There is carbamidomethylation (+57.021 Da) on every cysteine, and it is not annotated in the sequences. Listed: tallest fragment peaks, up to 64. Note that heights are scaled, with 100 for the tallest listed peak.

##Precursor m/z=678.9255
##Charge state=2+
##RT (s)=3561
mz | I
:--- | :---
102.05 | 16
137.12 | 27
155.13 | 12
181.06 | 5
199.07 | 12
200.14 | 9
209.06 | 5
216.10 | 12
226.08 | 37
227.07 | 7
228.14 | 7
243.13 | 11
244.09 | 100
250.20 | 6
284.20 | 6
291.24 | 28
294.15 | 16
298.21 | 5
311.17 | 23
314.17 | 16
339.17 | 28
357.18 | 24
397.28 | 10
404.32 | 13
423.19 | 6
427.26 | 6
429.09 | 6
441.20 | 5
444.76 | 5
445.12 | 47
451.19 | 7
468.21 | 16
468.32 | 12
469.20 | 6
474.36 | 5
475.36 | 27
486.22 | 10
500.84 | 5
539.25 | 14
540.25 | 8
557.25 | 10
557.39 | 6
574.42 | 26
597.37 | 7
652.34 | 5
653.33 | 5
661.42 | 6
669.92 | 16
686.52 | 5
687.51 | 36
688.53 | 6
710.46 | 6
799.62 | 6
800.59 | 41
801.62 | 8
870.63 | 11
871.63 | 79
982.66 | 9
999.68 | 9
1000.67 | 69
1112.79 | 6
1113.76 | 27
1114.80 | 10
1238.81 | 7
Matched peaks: y1 +K(+8.01) at 155.13; y2 +K(+8.01) at 291.24; y3 +L at 404.32; y4 +A at 475.36; y5 +V at 574.42; y6 +L at 687.51; y7 +L at 800.59; y8 +A at 871.63; y9 +E at 1000.67; y9^2 at 500.84; y10 +L at 1113.76; y10^2 at 557.39; b2 +EN at 244.09; b3 +L at 357.18; b4 +E at 486.22; b5 +A at 557.25; y1-H2O at 137.12; y9-H2O at 982.66; b2-H2O at 226.08; b2-NH3 at 227.07; b3-H2O at 339.17; b4-H2O at 468.21; b5-H2O at 539.25; a1 at 102.05; a2 at 216.10; prec-H2O^2 at 669.92; int NL-CO at 200.14; int NL at 228.14; int LE at 243.13; int LK(+8.01) at 250.20; int LVA at 284.20; int ALL at 298.21; int LEA at 314.17; int ALLV at 397.28
What it could be: {"ENLEALLVALK(+8.01)K(+8.01)": "99%"}
Mods: a heavy SILAC label on K11 and a heavy SILAC label on K12; Calculated mass: 1355.8359 Da; Share of listed intensity explained: 74%; From protein: Large ribosomal subunit protein uL1 (rplA, P0A7L2); Organism: Escherichia coli; Measured neutral mass: 1355.836 Da; Order taken from the database: E1-N2

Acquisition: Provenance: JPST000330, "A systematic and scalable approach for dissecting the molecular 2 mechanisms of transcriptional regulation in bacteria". Sample from Escherichia coli. The study combines massively parallel reporter assays, DNA affinity chromatography with SILAC mass spectrometry, and information-theoretic modelling to dissect bacterial promoters in Escherichia coli. Promoter DNA regions, such as those of dgoR and purT, are used as baits to identify the transcription factors that bind them, with scrambled DNA as a control. The proteins were cleaved with trypsin. These are HCD spectra acquired on LTQ Orbitrap Elite.